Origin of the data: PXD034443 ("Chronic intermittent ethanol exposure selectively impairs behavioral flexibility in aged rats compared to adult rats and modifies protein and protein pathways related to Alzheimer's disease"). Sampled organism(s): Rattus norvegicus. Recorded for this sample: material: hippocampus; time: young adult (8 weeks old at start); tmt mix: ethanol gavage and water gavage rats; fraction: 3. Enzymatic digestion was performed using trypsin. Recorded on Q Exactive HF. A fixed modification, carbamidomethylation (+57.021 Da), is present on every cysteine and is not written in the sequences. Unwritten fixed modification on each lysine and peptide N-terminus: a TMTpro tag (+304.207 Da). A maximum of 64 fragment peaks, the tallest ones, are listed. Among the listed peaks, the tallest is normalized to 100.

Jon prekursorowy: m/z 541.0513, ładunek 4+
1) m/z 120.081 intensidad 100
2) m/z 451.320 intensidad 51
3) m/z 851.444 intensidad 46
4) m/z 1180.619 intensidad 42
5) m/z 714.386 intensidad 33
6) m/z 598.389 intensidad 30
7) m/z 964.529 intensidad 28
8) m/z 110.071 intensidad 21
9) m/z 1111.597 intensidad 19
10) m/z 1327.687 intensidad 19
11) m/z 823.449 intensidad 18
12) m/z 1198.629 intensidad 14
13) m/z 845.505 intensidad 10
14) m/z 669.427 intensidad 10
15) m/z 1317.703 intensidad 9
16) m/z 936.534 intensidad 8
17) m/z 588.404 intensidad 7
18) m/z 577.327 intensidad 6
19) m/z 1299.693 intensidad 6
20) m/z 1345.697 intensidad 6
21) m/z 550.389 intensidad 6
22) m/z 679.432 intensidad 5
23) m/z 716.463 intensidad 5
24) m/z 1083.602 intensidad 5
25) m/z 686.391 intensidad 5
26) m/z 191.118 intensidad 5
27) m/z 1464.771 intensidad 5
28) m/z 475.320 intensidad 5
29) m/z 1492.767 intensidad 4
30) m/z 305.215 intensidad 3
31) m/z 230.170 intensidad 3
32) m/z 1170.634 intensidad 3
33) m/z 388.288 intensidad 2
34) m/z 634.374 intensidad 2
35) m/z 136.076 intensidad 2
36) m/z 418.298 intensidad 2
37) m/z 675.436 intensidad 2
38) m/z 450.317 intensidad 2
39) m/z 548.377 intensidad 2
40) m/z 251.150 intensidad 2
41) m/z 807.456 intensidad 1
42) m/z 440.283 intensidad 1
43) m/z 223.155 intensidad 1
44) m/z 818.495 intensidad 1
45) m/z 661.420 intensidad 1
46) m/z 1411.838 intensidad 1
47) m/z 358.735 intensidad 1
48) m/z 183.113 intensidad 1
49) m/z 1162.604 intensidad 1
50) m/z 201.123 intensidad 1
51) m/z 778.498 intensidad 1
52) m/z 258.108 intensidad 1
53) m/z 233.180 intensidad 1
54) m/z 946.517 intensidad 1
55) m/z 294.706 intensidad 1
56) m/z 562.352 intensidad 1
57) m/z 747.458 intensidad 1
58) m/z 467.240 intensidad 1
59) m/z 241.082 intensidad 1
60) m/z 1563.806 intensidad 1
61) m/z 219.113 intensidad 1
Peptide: SGQHHIFSFFAFK
Est. probability: 0.99
Precursor error: -0.2 ppm; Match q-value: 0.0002; Precursor neutral mass: 2160.176 Da
Fragment annotation:
y1	451.320
y2	598.389
y3	669.427
b3	577.327
b4	714.386
b5	851.444
b6	964.529
b7	1111.597
b8	1198.629
b9	1345.697
b10	1492.767
b11	1563.806
b6-H2O	946.517
b8-H2O	1180.619
b9-H2O	1327.687
a4	686.391
a5	823.449
a6	936.534
a7	1083.602
a8	1170.634
a9	1317.703
a10	1464.771
internal-FA-CO	191.118
internal-FA	219.113
internal-HI-CO	223.155
internal-HI	251.150
imm. H	110.071
imm. F	120.081
cleaved tag	305.215